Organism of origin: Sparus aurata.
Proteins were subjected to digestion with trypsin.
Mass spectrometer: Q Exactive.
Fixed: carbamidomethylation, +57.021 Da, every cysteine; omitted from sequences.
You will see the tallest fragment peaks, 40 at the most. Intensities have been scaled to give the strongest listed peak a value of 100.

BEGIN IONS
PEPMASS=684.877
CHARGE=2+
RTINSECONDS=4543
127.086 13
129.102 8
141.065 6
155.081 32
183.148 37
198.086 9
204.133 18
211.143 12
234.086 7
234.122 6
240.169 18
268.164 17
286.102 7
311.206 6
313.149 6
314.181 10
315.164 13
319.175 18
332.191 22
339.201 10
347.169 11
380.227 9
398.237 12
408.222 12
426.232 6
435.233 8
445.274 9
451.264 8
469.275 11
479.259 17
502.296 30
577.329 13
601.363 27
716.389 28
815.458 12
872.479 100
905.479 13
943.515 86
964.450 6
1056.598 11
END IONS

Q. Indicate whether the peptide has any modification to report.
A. No modifications to list.

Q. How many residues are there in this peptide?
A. Residue count: 15.

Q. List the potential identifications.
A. GTGPIAGVDVGLQGK (0.99)

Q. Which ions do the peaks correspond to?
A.
127.09 GP-CO internal
129.10 y1-H2O+
141.07 b2-H2O+
155.08 GP internal
183.15 PI-CO internal
198.09 b3-H2O+
204.13 y2+
211.14 PI internal
268.16 GPI internal
313.15 b4+
314.18 y3-H2O+
315.16 y3-NH3+
332.19 y3+
339.20 GPIA internal
398.24 a5+
408.22 b5-H2O+
426.23 b5+
445.27 y4+
479.26 b6-H2O+
502.30 y5+
577.33 y12++
601.36 y6+
716.39 y7+
815.46 y8+
872.48 y9+
943.52 y10+
1056.60 y11+

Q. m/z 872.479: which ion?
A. Peak m/z 872.479 -> y9+: the last 9 residues (GVDVGLQGK), charge 1+.

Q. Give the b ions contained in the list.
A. b4 and b5.

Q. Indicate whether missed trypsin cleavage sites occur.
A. It has none.